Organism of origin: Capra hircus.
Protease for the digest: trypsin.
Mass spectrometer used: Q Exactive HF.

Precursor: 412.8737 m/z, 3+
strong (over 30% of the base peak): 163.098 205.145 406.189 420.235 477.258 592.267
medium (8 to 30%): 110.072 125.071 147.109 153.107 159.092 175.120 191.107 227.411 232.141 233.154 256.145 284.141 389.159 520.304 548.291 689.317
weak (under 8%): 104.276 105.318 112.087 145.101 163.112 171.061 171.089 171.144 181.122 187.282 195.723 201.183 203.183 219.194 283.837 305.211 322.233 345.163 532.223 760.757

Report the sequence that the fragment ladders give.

At charge 3+, a precursor m/z of 412.8737 gives a neutral mass of 1235.599 Da.

Beginning at water plus a proton (19.018), read the y ions from the C-terminus:
y1 175.120: +156.102 = R
y2 232.141: +57.021 = G
y? 406.189: +174.048 = possibly S + S
y? 592.267: +186.078 = W
y? 689.317: +97.050 = P
Last y ion to whole peptide (MH+): 547.29 = a mass that would fit D + Q, or E + N, or G + W, after taking off the terminal +304.21

From the N-terminus, the b series, with one proton (1.007) as its origin:
b1 420.235: +419.228 = D with the terminal +304.21
b2 477.258: +57.023 = G
b3 548.291: +71.033 = A

So far the sequence reads [iTRAQ8plex]-DGAPW[174.048]GR, with masses in place of the unread parts.

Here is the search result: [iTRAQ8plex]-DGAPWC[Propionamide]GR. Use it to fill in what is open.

- C[Propionamide]: calculated 174.046, observed 174.048
The peptide's calculated mass is 1235.602 Da.

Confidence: very likely, 90%
Identified fragments: [(112.087, "immonium R-17"), (159.092, "immonium W"), (175.120, "y1"), (232.141, "y2"), (305.211, "intact tag"), (345.163, "y5(2+)"), (389.159, "y3-17"), (406.189, "y3"), (420.235, "b1"), (477.258, "b2"), (520.304, "a3"), (548.291, "b3"), (592.267, "y4"), (689.317, "y5")]